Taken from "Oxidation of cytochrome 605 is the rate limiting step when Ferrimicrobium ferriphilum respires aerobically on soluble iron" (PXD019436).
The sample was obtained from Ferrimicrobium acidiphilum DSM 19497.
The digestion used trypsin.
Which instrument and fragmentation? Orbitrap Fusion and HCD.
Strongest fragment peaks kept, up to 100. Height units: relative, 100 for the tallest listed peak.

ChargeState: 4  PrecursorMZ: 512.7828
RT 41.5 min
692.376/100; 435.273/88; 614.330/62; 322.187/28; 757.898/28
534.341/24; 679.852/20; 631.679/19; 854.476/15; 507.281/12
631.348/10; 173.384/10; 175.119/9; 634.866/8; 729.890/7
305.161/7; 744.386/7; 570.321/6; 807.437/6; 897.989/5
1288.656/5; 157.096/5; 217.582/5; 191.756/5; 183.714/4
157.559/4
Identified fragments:
175.119  y1
322.187  y2
435.273  y3
534.341  y4
854.476  y14++
897.989  y15++
631.348  y16+++
157.096  b2
634.866  b12++
692.376  b13++
757.898  b14++
807.437  b15++
305.161  y2-NH3
631.679  y16+++ iso1
Sequence: GVPSPVRHPELVDMVIFR, 99%
Matched intensity: 71%; Cleavages seen: 9 of 17; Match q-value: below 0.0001; Protein: Isocitrate dehydrogenase [NADP] (icd2, A0A0D8FUQ2); Position in protein: 123-140; Organism: Ferrimicrobium acidiphilum; Order not shown by the fragments: G1-V2, P5-V12